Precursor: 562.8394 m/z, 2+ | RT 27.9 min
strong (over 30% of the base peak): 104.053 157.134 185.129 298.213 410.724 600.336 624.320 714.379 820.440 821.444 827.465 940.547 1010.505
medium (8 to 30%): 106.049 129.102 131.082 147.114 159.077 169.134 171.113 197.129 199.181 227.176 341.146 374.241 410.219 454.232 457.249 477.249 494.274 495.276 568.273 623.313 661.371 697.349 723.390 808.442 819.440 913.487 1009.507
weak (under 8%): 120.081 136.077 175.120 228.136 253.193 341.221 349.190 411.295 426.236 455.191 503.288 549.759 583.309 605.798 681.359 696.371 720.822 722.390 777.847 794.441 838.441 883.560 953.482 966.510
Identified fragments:
147.114  y1
374.241  y3
503.288  y4
600.336  y5
714.379  y6
827.465  y7
940.547  y8
185.129  b2
298.213  b3
411.295  b4
129.102  y1-H2O
583.309  y5-NH3
696.371  y6-H2O
697.349  y6-NH3
157.134  a2
199.181  internal IL-CO
227.176  internal IL
228.136  internal LN
341.146  internal NPE
341.221  internal LLN
454.232  internal LNPE
455.191  internal NPEN
What it could be:
#1 AILLNPENIK - very strong
Mods: none
Backbone bonds with an ion: 7 of 9
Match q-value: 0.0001
Protein: Cro repressor family Helix-turn-helix motif containing protein (MMP1447, Q6LXA5)
Protein positions: 11-20
Species: Methanococcus maripaludis
Neutral mass: 1123.664 Da
Stretches of unproven order: A1-I2, N8-I9

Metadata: Species in the dataset: Nitratidesulfovibrio vulgaris str. Hildenborough and Methanococcus maripaludis S2. The sample: treatment: monoculture; material: whole cells; medium: CCMA medium, anaerobic, 37 °C; time: stationary phase. Protein cleavage by trypsin. Mass spectrometer: Orbitrap Exploris 480. Fragmentation method: HCD.